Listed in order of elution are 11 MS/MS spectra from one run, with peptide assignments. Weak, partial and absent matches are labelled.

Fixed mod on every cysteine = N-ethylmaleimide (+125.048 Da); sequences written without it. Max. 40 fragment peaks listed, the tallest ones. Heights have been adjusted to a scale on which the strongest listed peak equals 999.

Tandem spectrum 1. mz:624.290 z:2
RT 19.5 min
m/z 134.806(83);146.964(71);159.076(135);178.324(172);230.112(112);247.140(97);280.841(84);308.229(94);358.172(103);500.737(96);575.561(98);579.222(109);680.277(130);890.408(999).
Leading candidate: TGAQPITSDDDK
Posterior probability: 90%
Runners-up: none
What each peak is:
m/z 134.806(83) "?";146.964(71) "?";159.076(135) "b2";178.324(172) "?";230.112(112) "b3";247.140(97) "?";280.841(84) "?";308.229(94) "?";358.172(103) "b4";500.737(96) "y9-H2O 2+";575.561(98) "?";579.222(109) "y5";680.277(130) "y6";890.408(999) "y8".

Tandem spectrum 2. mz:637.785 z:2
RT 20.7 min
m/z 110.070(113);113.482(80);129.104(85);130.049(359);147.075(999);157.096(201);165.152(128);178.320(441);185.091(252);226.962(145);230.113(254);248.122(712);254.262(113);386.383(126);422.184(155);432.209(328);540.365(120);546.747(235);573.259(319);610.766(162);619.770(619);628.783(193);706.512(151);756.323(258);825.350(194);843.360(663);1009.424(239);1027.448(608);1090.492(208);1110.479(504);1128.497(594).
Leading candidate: SPSSPHYSPSTQ
Posterior probability: 85%
Runners-up: none
What each peak is:
m/z 110.070(113) "Imm-H";113.482(80) "?";129.104(85) "?";130.049(359) "y1-NH3";147.075(999) "y1";157.096(201) "a2";165.152(128) "?";178.320(441) "?";185.091(252) "b2";226.962(145) "?";230.113(254) "y2-H2O";248.122(712) "y2";254.262(113) "?";386.383(126) "?";422.184(155) "b8 2+";432.209(328) "y4";540.365(120) "?";546.747(235) "?";573.259(319) "?";610.766(162) "?";619.770(619) "?";628.783(193) "parent-H2O 2+";706.512(151) "?";756.323(258) "b7";825.350(194) "b8-H2O";843.360(663) "b8";1009.424(239) "b10-H2O";1027.448(608) "b10";1090.492(208) "y10";1110.479(504) "b11-H2O";1128.497(594) "b11".

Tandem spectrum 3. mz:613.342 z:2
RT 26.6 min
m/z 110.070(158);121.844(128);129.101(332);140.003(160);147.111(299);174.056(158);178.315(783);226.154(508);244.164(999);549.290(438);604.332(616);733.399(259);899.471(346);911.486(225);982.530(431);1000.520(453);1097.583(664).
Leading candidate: KPTAEELAAAPK
Posterior probability: 99%
Runners-up: none
What each peak is:
m/z 110.070(158) "?";121.844(128) "?";129.101(332) "y1-H2O";140.003(160) "?";147.111(299) "y1";174.056(158) "?";178.315(783) "?";226.154(508) "b2";244.164(999) "y2";549.290(438) "y11 2+";604.332(616) "parent-H2O 2+";733.399(259) "?";899.471(346) "y9";911.486(225) "b9";982.530(431) "b10";1000.520(453) "y10";1097.583(664) "y11".

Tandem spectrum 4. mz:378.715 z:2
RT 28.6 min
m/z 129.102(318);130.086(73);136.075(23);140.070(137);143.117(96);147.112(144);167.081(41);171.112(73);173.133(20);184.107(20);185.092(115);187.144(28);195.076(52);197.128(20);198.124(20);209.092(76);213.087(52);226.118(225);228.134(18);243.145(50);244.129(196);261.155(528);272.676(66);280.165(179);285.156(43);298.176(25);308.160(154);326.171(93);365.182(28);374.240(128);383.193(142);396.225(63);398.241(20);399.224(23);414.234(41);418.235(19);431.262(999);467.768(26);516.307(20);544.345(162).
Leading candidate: [-18.0106]-ETLGLNK
Posterior probability: 75%
Runners-up: none
What each peak is:
m/z 129.102(318) "y1-H2O";130.086(73) "y1-NH3";136.075(23) "?";140.070(137) "?";143.117(96) "internal LG-CO";147.112(144) "y1";167.081(41) "?";171.112(73) "internal LG";173.133(20) "?";184.107(20) "?";185.092(115) "a2";187.144(28) "?";195.076(52) "b2-H2O";197.128(20) "?";198.124(20) "?";209.092(76) "?";213.087(52) "b2";226.118(225) "?";228.134(18) "internal LN";243.145(50) "y2-H2O";244.129(196) "y2-NH3";261.155(528) "y2";272.676(66) "y5 2+";280.165(179) "?";285.156(43) "internal GLN";298.176(25) "a3";308.160(154) "b3-H2O";326.171(93) "b3";365.182(28) "b4-H2O";374.240(128) "y3";383.193(142) "b4";396.225(63) "?";398.241(20) "internal LGLN";399.224(23) "?";414.234(41) "y4-NH3";418.235(19) "?";431.262(999) "y4";467.768(26) "?";516.307(20) "?";544.345(162) "y5".

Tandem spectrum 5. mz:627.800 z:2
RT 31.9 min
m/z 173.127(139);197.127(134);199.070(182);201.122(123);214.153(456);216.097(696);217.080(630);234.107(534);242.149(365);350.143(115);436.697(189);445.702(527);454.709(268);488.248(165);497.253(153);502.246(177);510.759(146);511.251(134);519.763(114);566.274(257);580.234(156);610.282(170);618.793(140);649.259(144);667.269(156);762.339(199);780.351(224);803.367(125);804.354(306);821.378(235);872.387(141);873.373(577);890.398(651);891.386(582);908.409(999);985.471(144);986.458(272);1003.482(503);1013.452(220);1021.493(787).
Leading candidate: QLPHDTESLQS
Posterior probability: 75%
Runners-up: none
What each peak is:
m/z 173.127(139) "internal SL-CO";197.127(134) "?";199.070(182) "?";201.122(123) "internal SL";214.153(456) "a2";216.097(696) "y2-H2O";217.080(630) "y2-NH3";234.107(534) "y2";242.149(365) "b2";350.143(115) "internal PHD";436.697(189) "?";445.702(527) "b8-H2O 2+";454.709(268) "b8 2+";488.248(165) "?";497.253(153) "?";502.246(177) "b9-H2O 2+";510.759(146) "?";511.251(134) "b9 2+";519.763(114) "?";566.274(257) "b10-H2O 2+";580.234(156) "internal PHDTE";610.282(170) "?";618.793(140) "parent-H2O 2+";649.259(144) "?";667.269(156) "internal PHDTES";762.339(199) "?";780.351(224) "?";803.367(125) "b7-H2O";804.354(306) "b7-NH3";821.378(235) "b7";872.387(141) "?";873.373(577) "?";890.398(651) "b8-H2O";891.386(582) "b8-NH3";908.409(999) "b8";985.471(144) "?";986.458(272) "?";1003.482(503) "b9-H2O";1013.452(220) "y9";1021.493(787) "b9".

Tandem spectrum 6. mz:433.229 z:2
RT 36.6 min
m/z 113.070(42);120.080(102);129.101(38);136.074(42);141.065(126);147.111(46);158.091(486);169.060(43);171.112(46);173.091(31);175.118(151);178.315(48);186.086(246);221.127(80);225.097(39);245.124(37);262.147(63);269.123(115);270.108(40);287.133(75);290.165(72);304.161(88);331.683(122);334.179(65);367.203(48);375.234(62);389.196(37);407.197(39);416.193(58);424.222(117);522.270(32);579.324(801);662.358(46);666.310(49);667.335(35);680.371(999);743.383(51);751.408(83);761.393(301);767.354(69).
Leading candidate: NATFGLSR
Posterior probability: 99%
Runners-up: none
What each peak is:
m/z 113.070(42) "?";120.080(102) "Imm-F";129.101(38) "?";136.074(42) "?";141.065(126) "?";147.111(46) "?";158.091(486) "a2";169.060(43) "b2-NH3";171.112(46) "internal GL";173.091(31) "internal AT";175.118(151) "y1";178.315(48) "?";186.086(246) "b2";221.127(80) "?";225.097(39) "?";245.124(37) "y2-NH3";262.147(63) "y2";269.123(115) "b3-H2O";270.108(40) "b3-NH3";287.133(75) "b3";290.165(72) "y5 2+";304.161(88) "?";331.683(122) "y6-H2O 2+";334.179(65) "?";367.203(48) "y7-H2O 2+";375.234(62) "y3";389.196(37) "?";407.197(39) "?";416.193(58) "b4-H2O";424.222(117) "parent-H2O 2+";522.270(32) "?";579.324(801) "y5";662.358(46) "y6-H2O";666.310(49) "?";667.335(35) "?";680.371(999) "y6";743.383(51) "?";751.408(83) "y7";761.393(301) "?";767.354(69) "?".

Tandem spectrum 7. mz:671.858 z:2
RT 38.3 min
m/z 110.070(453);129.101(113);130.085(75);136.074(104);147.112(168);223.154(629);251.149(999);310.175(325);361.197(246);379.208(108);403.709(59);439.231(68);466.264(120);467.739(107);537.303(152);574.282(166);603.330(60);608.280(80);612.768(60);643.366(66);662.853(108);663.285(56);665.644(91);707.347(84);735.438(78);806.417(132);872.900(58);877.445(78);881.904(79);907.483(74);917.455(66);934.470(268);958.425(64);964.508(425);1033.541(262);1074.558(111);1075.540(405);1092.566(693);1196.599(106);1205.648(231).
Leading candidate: HLQGGDVVAGVYK
Posterior probability: 99%
Runners-up: none
What each peak is:
m/z 110.070(453) "Imm-H";129.101(113) "y1-H2O";130.085(75) "y1-NH3";136.074(104) "Imm-Y";147.112(168) "y1";223.154(629) "a2";251.149(999) "b2";310.175(325) "y2";361.197(246) "b3-H2O";379.208(108) "b3";403.709(59) "b8 2+";439.231(68) "b9 2+";466.264(120) "y4";467.739(107) "b10 2+";537.303(152) "y5";574.282(166) "?";603.330(60) "y12 2+";608.280(80) "b6";612.768(60) "?";643.366(66) "?";662.853(108) "parent-H2O 2+";663.285(56) "?";665.644(91) "?";707.347(84) "b7";735.438(78) "y7";806.417(132) "b8";872.900(58) "?";877.445(78) "b9";881.904(79) "?";907.483(74) "y9";917.455(66) "b10-NH3";934.470(268) "b10";958.425(64) "?";964.508(425) "y10";1033.541(262) "b11";1074.558(111) "y11-H2O";1075.540(405) "y11-NH3";1092.566(693) "y11";1196.599(106) "b12";1205.648(231) "y12".

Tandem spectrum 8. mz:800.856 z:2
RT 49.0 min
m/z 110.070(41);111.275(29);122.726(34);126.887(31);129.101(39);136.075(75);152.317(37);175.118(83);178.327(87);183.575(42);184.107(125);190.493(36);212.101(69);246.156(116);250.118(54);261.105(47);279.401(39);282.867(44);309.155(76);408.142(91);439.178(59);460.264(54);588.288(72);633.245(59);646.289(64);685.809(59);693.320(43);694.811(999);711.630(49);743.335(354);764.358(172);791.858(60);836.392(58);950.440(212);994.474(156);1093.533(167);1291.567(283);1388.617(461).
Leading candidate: NPPPEDWPYEEAR picked at isotope +1
Posterior probability: 99%
Runners-up: none
What each peak is:
m/z 110.070(41) "?";111.275(29) "?";122.726(34) "?";126.887(31) "?";129.101(39) "?";136.075(75) "Imm-Y";152.317(37) "?";175.118(83) "y1";178.327(87) "?";183.575(42) "?";184.107(125) "a2";190.493(36) "?";212.101(69) "b2";246.156(116) "y2";250.118(54) "?";261.105(47) "?";279.401(39) "?";282.867(44) "?";309.155(76) "b3";408.142(91) "?";439.178(59) "?";460.264(54) "?";588.288(72) "?";633.245(59) "b6-NH3";646.289(64) "y10 2+";685.809(59) "y11-H2O 2+";693.320(43) "?";694.811(999) "y11 2+";711.630(49) "?";743.335(354) "y12 2+";764.358(172) "y6";791.858(60) "parent-NH3 2+";836.392(58) "?";950.440(212) "y7";994.474(156) "?";1093.533(167) "?";1291.567(283) "y10";1388.617(461) "y11".

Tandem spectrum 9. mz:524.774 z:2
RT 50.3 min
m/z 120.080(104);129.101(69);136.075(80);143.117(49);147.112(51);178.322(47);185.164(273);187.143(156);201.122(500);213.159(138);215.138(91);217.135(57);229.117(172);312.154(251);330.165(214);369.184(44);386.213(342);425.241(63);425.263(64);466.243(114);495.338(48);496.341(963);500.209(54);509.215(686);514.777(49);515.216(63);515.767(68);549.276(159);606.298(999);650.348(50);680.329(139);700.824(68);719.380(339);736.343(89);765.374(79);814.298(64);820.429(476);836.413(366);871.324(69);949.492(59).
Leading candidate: DITLGYPGGR
Posterior probability: 99%
Runners-up: none
What each peak is:
m/z 120.080(104) "?";129.101(69) "?";136.075(80) "Imm-Y";143.117(49) "?";147.112(51) "?";178.322(47) "?";185.164(273) "?";187.143(156) "internal IT-CO";201.122(500) "a2";213.159(138) "?";215.138(91) "internal IT";217.135(57) "?";229.117(172) "b2";312.154(251) "b3-H2O";330.165(214) "b3";369.184(44) "y4-NH3";386.213(342) "y4";425.241(63) "b4-H2O";425.263(64) "?";466.243(114) "?";495.338(48) "?";496.341(963) "?";500.209(54) "?";509.215(686) "?";514.777(49) "?";515.216(63) "?";515.767(68) "parent-H2O 2+";549.276(159) "y5";606.298(999) "y6";650.348(50) "?";680.329(139) "?";700.824(68) "?";719.380(339) "y7";736.343(89) "?";765.374(79) "?";814.298(64) "?";820.429(476) "y8";836.413(366) "?";871.324(69) "?";949.492(59) "?".

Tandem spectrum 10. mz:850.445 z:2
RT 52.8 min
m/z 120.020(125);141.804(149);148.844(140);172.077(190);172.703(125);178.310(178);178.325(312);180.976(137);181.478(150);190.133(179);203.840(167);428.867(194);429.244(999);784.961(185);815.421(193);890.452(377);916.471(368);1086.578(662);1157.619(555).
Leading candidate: VSIDQAGLTGESLPQGK
Posterior probability: 90%
Runners-up: none
What each peak is:
m/z 120.020(125) "?";141.804(149) "?";148.844(140) "?";172.077(190) "?";172.703(125) "?";178.310(178) "?";178.325(312) "?";180.976(137) "?";181.478(150) "?";190.133(179) "?";203.840(167) "?";428.867(194) "?";429.244(999) "y4";784.961(185) "?";815.421(193) "y8";890.452(377) "?";916.471(368) "y9";1086.578(662) "y11";1157.619(555) "y12".

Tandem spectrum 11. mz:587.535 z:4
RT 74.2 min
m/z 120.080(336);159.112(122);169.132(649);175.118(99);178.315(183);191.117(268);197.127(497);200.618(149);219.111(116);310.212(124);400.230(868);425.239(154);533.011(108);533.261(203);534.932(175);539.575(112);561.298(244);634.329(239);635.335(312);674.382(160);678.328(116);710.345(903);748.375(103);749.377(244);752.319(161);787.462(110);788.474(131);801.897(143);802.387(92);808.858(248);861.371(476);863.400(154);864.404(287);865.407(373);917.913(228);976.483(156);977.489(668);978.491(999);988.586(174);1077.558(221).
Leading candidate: FAPSSSPAPSSAPSLPSDLIPGAR + a calcium ion in place of two protons (+37.947 Da) (site open)
Posterior probability: 40%
Runners-up: none
What each peak is:
m/z 120.080(336) "Imm-F";159.112(122) "?";169.132(649) "?";175.118(99) "y1";178.315(183) "?";191.117(268) "a2";197.127(497) "?";200.618(149) "y4 2+";219.111(116) "b2";310.212(124) "?";400.230(868) "y4";425.239(154) "?";533.011(108) "y22 4+";533.261(203) "y22 4+ iso1";534.932(175) "?";539.575(112) "?";561.298(244) "?";634.329(239) "?";635.335(312) "?";674.382(160) "?";678.328(116) "?";710.345(903) "?";748.375(103) "?";749.377(244) "?";752.319(161) "?";787.462(110) "?";788.474(131) "?";801.897(143) "y16 2+";802.387(92) "?";808.858(248) "?";861.371(476) "?";863.400(154) "?";864.404(287) "?";865.407(373) "?";917.913(228) "?";976.483(156) "?";977.489(668) "?";978.491(999) "?";988.586(174) "?";1077.558(221) "?".

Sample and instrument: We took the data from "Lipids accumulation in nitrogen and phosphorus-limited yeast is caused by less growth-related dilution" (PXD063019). Organisms in this study: Yarrowia lipolytica and Rhodotorula toruloides. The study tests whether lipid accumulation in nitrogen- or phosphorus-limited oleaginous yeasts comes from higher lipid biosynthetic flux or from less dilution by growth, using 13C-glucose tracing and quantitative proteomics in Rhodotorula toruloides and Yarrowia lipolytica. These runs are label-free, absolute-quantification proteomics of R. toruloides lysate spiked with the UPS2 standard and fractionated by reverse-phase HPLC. Cleavage enzyme: trypsin. Fragmentation was carried out by HCD.